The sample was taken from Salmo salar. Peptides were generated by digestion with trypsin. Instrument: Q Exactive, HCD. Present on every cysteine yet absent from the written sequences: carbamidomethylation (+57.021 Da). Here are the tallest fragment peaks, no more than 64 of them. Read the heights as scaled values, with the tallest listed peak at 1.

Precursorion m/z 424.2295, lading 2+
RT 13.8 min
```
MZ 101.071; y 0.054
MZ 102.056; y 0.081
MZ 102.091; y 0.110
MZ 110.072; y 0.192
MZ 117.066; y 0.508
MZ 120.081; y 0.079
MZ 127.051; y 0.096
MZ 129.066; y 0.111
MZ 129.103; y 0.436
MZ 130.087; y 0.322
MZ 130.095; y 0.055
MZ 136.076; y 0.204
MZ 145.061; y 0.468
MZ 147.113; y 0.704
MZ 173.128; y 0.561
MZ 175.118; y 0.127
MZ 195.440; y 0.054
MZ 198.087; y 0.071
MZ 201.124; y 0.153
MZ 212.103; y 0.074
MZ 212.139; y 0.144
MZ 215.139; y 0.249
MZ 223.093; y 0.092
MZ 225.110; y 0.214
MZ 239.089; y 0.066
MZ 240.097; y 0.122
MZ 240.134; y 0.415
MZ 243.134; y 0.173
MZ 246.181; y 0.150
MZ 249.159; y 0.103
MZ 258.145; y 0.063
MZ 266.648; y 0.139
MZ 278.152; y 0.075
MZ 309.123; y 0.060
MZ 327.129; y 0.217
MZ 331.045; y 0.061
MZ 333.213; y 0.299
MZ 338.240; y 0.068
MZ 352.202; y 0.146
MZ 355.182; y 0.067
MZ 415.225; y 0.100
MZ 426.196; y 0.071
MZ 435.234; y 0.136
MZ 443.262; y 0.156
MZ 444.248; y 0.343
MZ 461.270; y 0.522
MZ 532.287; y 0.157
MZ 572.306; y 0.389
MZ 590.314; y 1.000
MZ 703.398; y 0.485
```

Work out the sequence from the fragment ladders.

The neutral mass is 846.444 Da for the 2+ precursor at m/z 424.2295.

Starting from water plus a proton (19.018), the y series reads from the C-terminus:
y1 147.113: +128.095 = K
y2 246.181: +99.068 = V
y3 333.213: +87.032 = S
y4 461.270: +128.057 = Q
y5 590.314: +129.044 = E
y6 703.398: +113.084 = L/I
From the last y ion to the whole peptide (MH+): 144.05 = a gap that could be G + S

b ladder as read from the N-terminus, with a proton (1.007) as the base:
b2 145.061: +144.054 = a gap that could be G + S
b3 258.145: +113.084 = L/I

These singly charged ions give only part of the sequence: [gap 144.054]LEQSVK. Mass does not tell L from I, so L stands for either.

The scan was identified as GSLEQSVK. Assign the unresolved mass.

The gap of 144.054 is GS, calculated 144.053.
The whole peptide comes to 846.445 Da, against 846.444 measured.

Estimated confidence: near certain, 99%
Fragment annotation:
y5 590.314
y1 147.113
internal SL-CO 173.128
y4 461.270
a2 117.066
y6 703.398
b2 145.061
y1-H2O 129.103
b3-H2O 240.134
y5-H2O 572.306
y4-NH3 444.248
y1-NH3 130.087
y3 333.213
internal LE-CO 215.139
internal LE 243.134
y4-H2O 443.262
internal SL 201.124
y2 246.181
y6(2+) 352.202
p-H2O(2+) 415.225
b2-H2O 127.051
Imm-E 102.056
b3 258.145
Imm-Q 101.071